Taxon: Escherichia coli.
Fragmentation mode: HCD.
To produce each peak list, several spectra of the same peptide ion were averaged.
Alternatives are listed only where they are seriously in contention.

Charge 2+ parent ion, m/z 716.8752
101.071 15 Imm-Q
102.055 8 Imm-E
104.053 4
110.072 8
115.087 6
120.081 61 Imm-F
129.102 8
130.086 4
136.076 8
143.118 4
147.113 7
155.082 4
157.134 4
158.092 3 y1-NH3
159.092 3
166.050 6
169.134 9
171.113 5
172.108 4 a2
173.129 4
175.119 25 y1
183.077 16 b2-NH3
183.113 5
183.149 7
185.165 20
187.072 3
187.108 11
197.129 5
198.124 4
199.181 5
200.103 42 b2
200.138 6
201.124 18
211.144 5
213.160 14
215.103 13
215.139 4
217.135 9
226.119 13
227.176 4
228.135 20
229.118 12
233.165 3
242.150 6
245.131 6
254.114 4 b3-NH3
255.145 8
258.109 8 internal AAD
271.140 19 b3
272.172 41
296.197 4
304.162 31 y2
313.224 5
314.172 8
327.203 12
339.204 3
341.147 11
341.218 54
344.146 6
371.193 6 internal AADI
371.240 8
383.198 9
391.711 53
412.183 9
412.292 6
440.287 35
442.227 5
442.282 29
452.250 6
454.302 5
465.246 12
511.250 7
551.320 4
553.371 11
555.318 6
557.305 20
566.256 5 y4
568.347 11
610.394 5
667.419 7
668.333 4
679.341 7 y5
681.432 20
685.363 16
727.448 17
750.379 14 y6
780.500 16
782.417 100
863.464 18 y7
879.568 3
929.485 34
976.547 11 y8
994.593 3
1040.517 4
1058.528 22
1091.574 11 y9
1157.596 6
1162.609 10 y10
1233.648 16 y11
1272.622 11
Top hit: AQAADILALFDER
Conf.: 0.99
Mods: none
Elemental formula: C63H101N17O21
Calculated monoisotopic mass: 1431.7358 Da
Intensity explained: 26%
Source protein: Flagellar motor switch protein FliG (fliG, P0ABZ1)
Organism: Escherichia coli